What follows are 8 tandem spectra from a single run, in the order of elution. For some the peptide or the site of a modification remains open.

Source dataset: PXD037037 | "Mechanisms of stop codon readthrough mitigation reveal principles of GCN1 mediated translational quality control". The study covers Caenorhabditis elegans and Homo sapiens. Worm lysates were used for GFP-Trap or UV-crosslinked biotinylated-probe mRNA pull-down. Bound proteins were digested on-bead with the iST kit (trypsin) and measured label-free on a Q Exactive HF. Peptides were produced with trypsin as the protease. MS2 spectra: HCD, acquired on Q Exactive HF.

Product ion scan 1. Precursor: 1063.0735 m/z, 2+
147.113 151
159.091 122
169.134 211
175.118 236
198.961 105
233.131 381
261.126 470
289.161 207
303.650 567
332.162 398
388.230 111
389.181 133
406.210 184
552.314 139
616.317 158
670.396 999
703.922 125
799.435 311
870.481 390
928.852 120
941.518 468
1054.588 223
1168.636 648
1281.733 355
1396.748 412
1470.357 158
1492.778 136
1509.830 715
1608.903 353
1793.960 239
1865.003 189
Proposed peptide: M(ox)IAGQVLDINLAAEPK(cam)VNR (likely)
Fragment annotation: y5 = 670.396; y13 = 1509.830; y10 = 1168.636; b2 = 261.126; y8 = 941.518; y12 = 1396.748; b3 = 332.162; y7 = 870.481; a2 = 233.131; y11 = 1281.733; y14 = 1608.903; y6 = 799.435; y16 = 1793.960; y1 = 175.118; y9 = 1054.588; y2 = 289.161; y17 = 1865.003; b6 = 616.317; b6-CH4SO = 552.314; b4 = 389.181; y3 = 388.230

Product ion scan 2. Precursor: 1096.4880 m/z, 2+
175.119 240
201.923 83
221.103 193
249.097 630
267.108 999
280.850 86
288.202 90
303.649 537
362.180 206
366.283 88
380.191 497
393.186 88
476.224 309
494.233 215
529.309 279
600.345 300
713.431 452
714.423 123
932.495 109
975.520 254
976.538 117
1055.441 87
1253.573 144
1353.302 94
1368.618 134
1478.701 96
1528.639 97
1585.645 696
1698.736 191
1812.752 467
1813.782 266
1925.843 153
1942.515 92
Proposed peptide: EHINLGC(cam)DM(diox)DFDIAGPSIR (very likely)
Cleavages seen: 13 of 18
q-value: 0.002
Residues the ladder does not order: E1-H2, M9-D10, F11-D12, G15-S17
Fragment annotation: b2 = 267.108; y14 = 1585.645; b2-H2O = 249.097; b3 = 380.191; y7 = 713.431; b4-H2O = 476.224; y6 = 600.345; y5 = 529.309; y9 = 975.520; y1 = 175.119; b4 = 494.233; b3-H2O = 362.180; y15 = 1698.736; y17 = 1925.843; y11 = 1253.573; y12 = 1368.618; y13 = 1528.639; y2 = 288.202

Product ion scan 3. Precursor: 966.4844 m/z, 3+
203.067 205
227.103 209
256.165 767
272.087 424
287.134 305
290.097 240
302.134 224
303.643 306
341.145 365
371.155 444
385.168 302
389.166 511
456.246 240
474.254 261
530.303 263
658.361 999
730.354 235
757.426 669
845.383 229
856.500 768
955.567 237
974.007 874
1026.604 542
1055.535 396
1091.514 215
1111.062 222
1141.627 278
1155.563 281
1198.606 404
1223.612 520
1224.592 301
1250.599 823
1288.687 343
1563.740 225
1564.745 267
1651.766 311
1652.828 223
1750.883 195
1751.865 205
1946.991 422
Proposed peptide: VSDSISAQYPVVD(-h2o)HEFDAVVVGAGGAGLR (likely); alternatively VSDSISAQYPVVDHE(-h2o)FDAVVVGAGGAGLR (long shot)
Same sequence; the site is what is uncertain.
Fragment annotation, assuming the first: y8 = 658.361; y20++ = 974.007; y10 = 856.500; VVG internal = 256.165; y9 = 757.426; y12 = 1026.604; b4 = 389.166; b4-H2O = 371.155; SDS-H2O internal = 272.087; y20 = 1946.991; y24++ = 1198.606; y21++ = 1055.535; y14 = 1288.687; SAQ internal = 287.134; y13 = 1141.627; y6 = 530.303; SDS internal = 290.097; y11 = 955.567; b3 = 302.134; y22-NH3++ = 1111.062; SD internal = 203.067; y18 = 1750.883

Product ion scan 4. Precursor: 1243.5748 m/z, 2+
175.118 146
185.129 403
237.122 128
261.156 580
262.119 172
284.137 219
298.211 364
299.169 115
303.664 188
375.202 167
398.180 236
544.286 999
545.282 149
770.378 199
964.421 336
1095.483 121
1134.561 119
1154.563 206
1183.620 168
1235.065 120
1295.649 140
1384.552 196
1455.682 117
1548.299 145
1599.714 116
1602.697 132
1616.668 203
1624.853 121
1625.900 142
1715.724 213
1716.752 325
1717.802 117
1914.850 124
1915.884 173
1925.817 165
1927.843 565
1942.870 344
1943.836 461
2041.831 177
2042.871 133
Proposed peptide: unidentified

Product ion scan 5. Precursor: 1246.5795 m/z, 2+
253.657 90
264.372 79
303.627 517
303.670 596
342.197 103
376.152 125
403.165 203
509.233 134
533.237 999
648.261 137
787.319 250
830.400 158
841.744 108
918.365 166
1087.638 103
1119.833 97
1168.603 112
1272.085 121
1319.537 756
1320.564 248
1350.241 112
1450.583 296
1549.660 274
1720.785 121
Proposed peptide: VLEC(cam)LASGIVMPD(-h2o)GSGIYDPC(cam)EK (long shot); alternatively VLEC(cam)LASGIVMPDGS(-h2o)GIYDPC(cam)EK (long shot)
Same sequence; the site is what is uncertain.
Fragment annotation, assuming the first: y4 = 533.237; y12 = 1319.537; y13 = 1450.583; y14 = 1549.660; b8 = 830.400; y5 = 648.261; PD(-h2o)GSGI internal = 509.233; b3 = 342.197

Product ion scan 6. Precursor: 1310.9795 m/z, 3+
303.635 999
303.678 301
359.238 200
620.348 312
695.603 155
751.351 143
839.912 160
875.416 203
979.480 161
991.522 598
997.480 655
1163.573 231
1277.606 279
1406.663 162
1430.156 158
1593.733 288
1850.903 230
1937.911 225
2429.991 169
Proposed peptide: MHISQSIEAPLTATDTAILSGSLSTQNGN(deam)GGGSINFALR (toss-up)
Fragment annotation: b9 = 997.480; y10 = 991.522; y5 = 620.348; y16 = 1593.733; y13 = 1277.606; y12 = 1163.573; y19 = 1850.903; y20 = 1937.911; b17-H2O++ = 875.416; y3 = 359.238; b9-H2O = 979.480; b16-H2O++ = 839.912

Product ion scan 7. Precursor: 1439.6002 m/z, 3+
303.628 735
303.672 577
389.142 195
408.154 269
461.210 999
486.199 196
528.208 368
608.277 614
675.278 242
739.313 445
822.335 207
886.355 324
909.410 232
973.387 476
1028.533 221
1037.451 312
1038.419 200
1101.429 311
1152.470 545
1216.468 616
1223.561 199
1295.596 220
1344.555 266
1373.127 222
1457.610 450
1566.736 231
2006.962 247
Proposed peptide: EGVMEFLLANHPLDC(cam)PIC(cam)DQGGEC(cam)DLQDQSM(ox)MFGNDR via the M+2 peak (likely); alternatively EGVMEFLLANHPLDC(cam)PIC(cam)DQGGEC(cam)DLQDQSMM(ox)FGNDR via the M+2 peak (long shot)
Same sequence; the site is what is uncertain.
Fragment annotation, assuming the first: y4 = 461.210; y10 = 1216.468; y5 = 608.277; y10-CH4SO = 1152.470; y8 = 973.387; y12 = 1457.610; y6 = 739.313; b5-H2O = 528.208; y7 = 886.355; y9-CH4SO = 1037.451; y9 = 1101.429; MEF internal = 408.154; y11 = 1344.555; b6-H2O = 675.278; b14 = 1566.736; PLDC(cam) internal = 486.199

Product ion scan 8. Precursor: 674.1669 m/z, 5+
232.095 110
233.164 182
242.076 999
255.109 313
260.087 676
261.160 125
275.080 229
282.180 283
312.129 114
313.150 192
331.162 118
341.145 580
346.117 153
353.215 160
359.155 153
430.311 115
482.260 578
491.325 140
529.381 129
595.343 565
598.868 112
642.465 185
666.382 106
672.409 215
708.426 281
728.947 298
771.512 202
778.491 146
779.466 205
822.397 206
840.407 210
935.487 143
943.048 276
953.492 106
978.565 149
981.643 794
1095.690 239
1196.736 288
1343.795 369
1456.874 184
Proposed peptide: DGSVPLAAEILAGGC(cam)AGGSQVIFTNPLEIVK(me)IR (very likely)
Cleavages seen: 15 of 32
Residues the ladder does not order: D1-S3, P5-E9, L11-C15, G17-V21, P26-L27, K31-R33
Fragment annotation: b3-H2O = 242.076; y8 = 981.643; b3 = 260.087; b4-H2O = 341.145; PLAAE internal = 482.260; PLAAEI internal = 595.343; y11 = 1343.795; y12++ = 728.947; y10 = 1196.736; PLA internal = 282.180; y17++ = 943.048; y9 = 1095.690; GGC(cam) internal = 275.080; y11++ = 672.409; b9 = 840.407; b9-H2O = 822.397; y6 = 771.512; TNP internal = 313.150; y5 = 642.465; y12 = 1456.874; IF-CO internal = 233.164; PLAA internal = 353.215; AGGC(cam) internal = 346.117; b4 = 359.155; y18++ = 978.565; b10-H2O = 935.487; y8++ = 491.325; y4 = 529.381; IF internal = 261.160; a4 = 331.162; y3 = 430.311; y10++ = 598.868; a3 = 232.095; b10 = 953.492